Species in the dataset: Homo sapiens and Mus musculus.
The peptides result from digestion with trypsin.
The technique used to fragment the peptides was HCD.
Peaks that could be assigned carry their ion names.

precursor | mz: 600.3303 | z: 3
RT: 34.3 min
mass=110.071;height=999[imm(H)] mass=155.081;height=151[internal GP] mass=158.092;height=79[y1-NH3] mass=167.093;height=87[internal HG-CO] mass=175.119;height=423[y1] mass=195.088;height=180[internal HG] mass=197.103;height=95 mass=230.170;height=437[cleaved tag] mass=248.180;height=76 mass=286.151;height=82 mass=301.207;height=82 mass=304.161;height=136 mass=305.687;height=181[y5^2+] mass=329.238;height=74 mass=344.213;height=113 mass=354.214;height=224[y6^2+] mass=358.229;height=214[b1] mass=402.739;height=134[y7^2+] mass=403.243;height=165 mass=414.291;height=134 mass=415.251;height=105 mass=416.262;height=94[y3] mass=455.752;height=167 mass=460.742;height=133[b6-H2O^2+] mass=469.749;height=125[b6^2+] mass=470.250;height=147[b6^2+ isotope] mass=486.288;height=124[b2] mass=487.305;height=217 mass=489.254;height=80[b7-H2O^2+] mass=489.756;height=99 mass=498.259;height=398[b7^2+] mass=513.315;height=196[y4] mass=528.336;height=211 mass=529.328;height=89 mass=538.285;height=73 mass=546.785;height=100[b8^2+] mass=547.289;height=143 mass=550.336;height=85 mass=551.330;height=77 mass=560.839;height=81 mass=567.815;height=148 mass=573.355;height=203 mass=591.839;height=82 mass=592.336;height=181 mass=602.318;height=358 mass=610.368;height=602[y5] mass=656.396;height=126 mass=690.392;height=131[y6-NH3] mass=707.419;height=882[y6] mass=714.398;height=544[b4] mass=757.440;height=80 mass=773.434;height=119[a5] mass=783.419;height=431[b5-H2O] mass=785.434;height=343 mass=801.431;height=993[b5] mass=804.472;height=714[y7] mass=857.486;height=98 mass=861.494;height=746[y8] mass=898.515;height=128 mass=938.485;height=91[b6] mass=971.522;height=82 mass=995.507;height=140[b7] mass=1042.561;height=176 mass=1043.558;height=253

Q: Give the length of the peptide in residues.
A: 14 residues long.

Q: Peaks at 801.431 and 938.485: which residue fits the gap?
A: Gap: 137.054 | Match: histidine (H) | Residue mass: 137.059

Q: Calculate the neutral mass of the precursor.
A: 1797.969 Da, from (m/z − 1.00728) × 3.

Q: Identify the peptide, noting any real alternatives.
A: [+229.1629]-QQDLSHGPPPPQLR
Confidence: secure
Other candidates: none in contention